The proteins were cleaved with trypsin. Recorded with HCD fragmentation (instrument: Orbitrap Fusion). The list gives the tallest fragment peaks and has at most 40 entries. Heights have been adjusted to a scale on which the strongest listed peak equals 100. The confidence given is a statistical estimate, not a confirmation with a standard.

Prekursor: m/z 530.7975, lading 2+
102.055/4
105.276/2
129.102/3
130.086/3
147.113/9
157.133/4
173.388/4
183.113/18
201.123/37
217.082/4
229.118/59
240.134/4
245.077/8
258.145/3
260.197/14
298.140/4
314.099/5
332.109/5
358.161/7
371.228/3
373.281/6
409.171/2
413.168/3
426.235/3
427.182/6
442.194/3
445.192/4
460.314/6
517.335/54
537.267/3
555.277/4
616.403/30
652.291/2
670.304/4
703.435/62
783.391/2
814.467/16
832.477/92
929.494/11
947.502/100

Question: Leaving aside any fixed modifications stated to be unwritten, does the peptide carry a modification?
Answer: Yes. Present: deamidation on N2.

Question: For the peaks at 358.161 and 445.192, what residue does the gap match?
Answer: With a residue mass of 87.032, serine (S) matches the gap of 87.031.

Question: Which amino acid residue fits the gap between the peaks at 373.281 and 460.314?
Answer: The residue matching the gap of 87.033 is serine (S), residue mass 87.032.

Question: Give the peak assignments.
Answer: 147.113 (y(1)), 260.197 (y(2)), 373.281 (y(3)), 460.314 (y(4)), 517.335 (y(5)), 616.403 (y(6)), 703.435 (y(7)), 832.477 (y(8)), 947.502 (y(9)), 229.118 (b(2)), 358.161 (b(3)), 445.192 (b(4)), 129.102 (y(1)-H2O), 130.086 (y(1)-NH3), 814.467 (y(8)-H2O), 929.494 (y(9)-H2O), 427.182 (b(4)-H2O), 670.304 (b(7)-H2O), 783.391 (b(8)-H2O), 201.123 (a(2)), 217.082 (internal-ES), 240.134 (internal-GSI-H2O), 245.077 (internal-N[Deamidated]E), 258.145 (internal-GSI), 314.099 (internal-N[Deamidated]ES-H2O), 332.109 (internal-N[Deamidated]ES), 371.228 (internal-GSIL), 102.055 (imm. E)

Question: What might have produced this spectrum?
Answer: LN[Deamidated]ESVGSILK
Match probability: 99%

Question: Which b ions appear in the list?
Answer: b2, b3 and b4.

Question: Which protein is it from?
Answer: Glutathione transport system permease protein GsiC (gsiC1, A0A0D8FXV7), residues 83 to 92.